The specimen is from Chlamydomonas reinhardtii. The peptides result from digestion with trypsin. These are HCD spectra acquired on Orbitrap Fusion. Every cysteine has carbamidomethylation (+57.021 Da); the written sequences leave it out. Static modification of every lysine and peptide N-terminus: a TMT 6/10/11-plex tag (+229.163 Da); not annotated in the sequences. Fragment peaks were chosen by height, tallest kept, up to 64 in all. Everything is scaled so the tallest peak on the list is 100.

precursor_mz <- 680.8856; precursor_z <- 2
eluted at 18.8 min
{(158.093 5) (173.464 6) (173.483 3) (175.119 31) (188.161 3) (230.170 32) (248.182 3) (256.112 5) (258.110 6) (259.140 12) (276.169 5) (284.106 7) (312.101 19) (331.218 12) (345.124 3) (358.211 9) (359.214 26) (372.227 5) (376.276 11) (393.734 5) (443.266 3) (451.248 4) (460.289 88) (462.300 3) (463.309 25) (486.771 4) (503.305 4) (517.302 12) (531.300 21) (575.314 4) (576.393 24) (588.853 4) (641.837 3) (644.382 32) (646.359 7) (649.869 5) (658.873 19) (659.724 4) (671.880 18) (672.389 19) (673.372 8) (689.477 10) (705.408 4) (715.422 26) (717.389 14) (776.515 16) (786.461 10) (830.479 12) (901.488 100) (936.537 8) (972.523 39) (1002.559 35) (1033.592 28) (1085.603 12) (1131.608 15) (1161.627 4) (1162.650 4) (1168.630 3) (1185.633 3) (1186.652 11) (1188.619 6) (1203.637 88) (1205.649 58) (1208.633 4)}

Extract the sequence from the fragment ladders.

The precursor appears at m/z 680.8856 with charge 2+; its neutral mass is 1359.757 Da.

In the y series, reading runs from the C-terminus and begins at water plus a proton (19.018):
y1 175.119: +156.101 = R
y2 276.169: +101.050 = T
y4 460.289: +184.120 = tentatively A + L/I, order unknown
y5 575.314: +115.025 = D
y6 646.359: +71.045 = A
y7 717.389: +71.030 = A
y8 830.479: +113.090 = L/I
y10 1002.559: +172.080 = tentatively A + T, order unknown
Difference between MH+ and the last y ion: 358.20 = E with the terminal +229.16

b series, N-terminal residue first, counted from a proton (1.007):
b1 359.214: +358.207 = E with the terminal +229.16
b3 531.300: +172.086 = tentatively A + T, order unknown
b4 644.382: +113.082 = L/I
b5 715.422: +71.040 = A
b6 786.461: +71.039 = A
b7 901.488: +115.027 = D
b8 972.523: +71.035 = A
b9 1085.603: +113.080 = L/I
b10 1186.652: +101.049 = T
From the end of the b ladder to the whole peptide (MH+, less water): 156.10 = R

That gives E[172.086 Da]LAADALTR; these steps do not settle the rest. Read L as L or I.

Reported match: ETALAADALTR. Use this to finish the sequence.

The gap of 172.086 is TA, calculated 172.085.
Total: 1359.756 Da calculated, 1359.757 Da from the precursor.

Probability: 99%
Matched peaks: y1-NH3 158.093, y1 175.119, cleaved tag 230.170, int(AAD) 258.110, y2-NH3 259.140, y2 276.169, a1 331.218, b1 359.214, y3-NH3 372.227, y4-NH3 443.266, y4 460.289, a3 503.305, b3 531.300, y5 575.314, b4 644.382, y6 646.359, precursor-H2O++ 671.880, b5 715.422, y7 717.389, b6 786.461, y8 830.479, b7 901.488, b8 972.523, y10 1002.559, b9 1085.603, b10-H2O 1168.630, b10 1186.652